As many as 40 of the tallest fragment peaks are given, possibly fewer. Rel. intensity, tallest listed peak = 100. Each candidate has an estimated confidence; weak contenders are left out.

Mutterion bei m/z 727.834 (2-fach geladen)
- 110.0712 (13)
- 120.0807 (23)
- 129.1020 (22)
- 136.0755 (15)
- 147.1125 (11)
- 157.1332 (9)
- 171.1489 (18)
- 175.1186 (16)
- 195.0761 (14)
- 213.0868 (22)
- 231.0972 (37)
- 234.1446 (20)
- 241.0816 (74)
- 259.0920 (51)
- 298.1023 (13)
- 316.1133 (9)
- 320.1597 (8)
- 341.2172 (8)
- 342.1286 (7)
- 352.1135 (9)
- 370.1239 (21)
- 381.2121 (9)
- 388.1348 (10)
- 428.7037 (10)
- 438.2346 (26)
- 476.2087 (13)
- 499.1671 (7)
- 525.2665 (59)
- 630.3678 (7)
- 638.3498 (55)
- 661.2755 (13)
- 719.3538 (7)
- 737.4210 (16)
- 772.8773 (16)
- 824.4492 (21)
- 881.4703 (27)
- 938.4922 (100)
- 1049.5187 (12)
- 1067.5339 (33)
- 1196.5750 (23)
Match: EEEEGGSVLSGFSK
Confidence: 0.99
Modifications: none
Matched intensity: 77%
Bond coverage: 12 of 13
From protein: Glycinin G4 (GY4, P02858)
Position in protein: 222-235
Taxon: Glycine max
Specificity: one end was not made by the enzyme
Order not shown by the fragments: none
Labelled peaks: 938.4922: y10, 241.0816: b2-H2O, 525.2665: y5, 638.3498: y6, 259.0920: b2, 231.0972: a2, 1067.5339: y11, 881.4703: y9, 438.2346: y4, 120.0807: imm. F, 1196.5750: y12, 129.1020: y1-H2O, 824.4492: y8, 370.1239: b3-H2O, 234.1446: y2, 737.4210: y7, 298.1023: internal EEG-H2O, 1049.5187: y11-H2O, 147.1125: y1, 388.1348: b3, 316.1133: internal EEG, 381.2121: y3, 499.1671: b4-H2O

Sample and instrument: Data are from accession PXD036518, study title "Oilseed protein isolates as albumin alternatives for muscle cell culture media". Sample conditions: organism: Glycine max; material: soybean protein isolate; extract: alkaline extraction, acid precipitation, soluble at pH 7.2, ultrafiltration 3 kDa. Protein cleavage by trypsin. Recorded with HCD fragmentation (instrument: Orbitrap Exploris 480).